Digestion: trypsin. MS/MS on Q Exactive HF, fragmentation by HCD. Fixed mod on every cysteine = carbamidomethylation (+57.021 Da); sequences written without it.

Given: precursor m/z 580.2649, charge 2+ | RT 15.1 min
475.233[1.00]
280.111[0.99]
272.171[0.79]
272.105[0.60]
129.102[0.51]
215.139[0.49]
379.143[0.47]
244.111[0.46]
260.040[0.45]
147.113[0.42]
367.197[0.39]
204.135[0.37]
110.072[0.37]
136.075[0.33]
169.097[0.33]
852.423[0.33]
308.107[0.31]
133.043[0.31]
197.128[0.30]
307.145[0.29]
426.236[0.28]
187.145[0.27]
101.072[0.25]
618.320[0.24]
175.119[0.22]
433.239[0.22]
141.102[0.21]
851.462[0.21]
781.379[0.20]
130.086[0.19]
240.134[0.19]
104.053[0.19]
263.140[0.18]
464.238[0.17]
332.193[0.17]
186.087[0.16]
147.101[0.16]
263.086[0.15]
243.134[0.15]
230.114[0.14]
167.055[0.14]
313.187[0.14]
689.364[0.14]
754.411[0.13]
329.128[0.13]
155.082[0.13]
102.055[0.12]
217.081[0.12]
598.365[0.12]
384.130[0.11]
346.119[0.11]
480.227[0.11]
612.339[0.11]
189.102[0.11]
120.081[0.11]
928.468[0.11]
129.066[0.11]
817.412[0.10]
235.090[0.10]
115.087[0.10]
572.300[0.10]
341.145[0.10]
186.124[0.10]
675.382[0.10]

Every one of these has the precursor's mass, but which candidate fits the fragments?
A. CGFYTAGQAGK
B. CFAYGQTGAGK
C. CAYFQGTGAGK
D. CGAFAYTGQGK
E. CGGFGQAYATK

B: CFAYGQTGAGK. b and y ions with a match: 2 for A, 9 for B, 6 for C, 3 for D and 1 for E.

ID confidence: confident
Peaks accounted for: 147.113 y1, 204.135 y2, 332.193 y4, 433.239 y5, 618.320 y7, 781.379 y8, 852.423 y9, 308.107 b2, 379.143 b3, 129.102 y1-H2O, 130.086 y1-NH3, 186.124 y2-H2O, 133.043 a1, 280.111 a2, 186.087 int. GAG, 230.114 int. TGA, 101.072 imm(Q), 120.081 imm(F), 136.075 imm(Y)